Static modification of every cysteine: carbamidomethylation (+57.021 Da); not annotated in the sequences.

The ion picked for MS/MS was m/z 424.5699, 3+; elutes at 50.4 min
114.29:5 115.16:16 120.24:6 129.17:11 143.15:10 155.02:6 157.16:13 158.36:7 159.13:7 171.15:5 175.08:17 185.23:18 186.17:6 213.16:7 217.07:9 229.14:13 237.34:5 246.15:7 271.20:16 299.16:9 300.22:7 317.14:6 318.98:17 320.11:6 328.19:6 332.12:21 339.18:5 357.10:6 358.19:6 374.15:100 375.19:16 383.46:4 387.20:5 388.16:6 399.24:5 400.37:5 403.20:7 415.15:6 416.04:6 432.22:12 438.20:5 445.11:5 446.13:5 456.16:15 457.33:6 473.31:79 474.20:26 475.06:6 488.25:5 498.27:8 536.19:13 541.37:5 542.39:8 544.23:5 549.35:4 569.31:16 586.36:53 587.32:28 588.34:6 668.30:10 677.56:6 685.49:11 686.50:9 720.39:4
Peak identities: 175.08 [y1 +R], 246.15 [y2 +A], 317.14 [y3 +A], 374.15 [y4 +G], 473.31 [y5 +V], 586.36 [y6 +I], 685.49 [y7 +V], 143.15 [b2 +AA], 549.35 [b12^2], 157.16 [y1-H2O], 229.14 [y2-NH3], 299.16 [y3-H2O], 456.16 [b5-H2O], 668.30 [b7-H2O], 115.16 [a2], 375.19 [y4 isotope]
Putative IDs: {"AASEDIVIVGAAR": "99%"}
Bond coverage: 8 of 12; Observed mass: 1270.688 Da

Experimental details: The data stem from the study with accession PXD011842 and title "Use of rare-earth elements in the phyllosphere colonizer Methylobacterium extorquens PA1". The sample material stems from Methylorubrum extorquens PA1. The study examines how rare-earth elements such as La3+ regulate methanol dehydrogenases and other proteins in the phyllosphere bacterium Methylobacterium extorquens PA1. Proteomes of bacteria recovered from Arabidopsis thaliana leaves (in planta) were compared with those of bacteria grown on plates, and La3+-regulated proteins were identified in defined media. Experimental condition: strain: PA1; material: bacterial cells; setting: in planta (Arabidopsis thaliana phyllosphere). Proteolysis: trypsin. Instrument used: Orbitrap Fusion. Fragmentation used: HCD. Fragment tolerance: 0.5 m/z.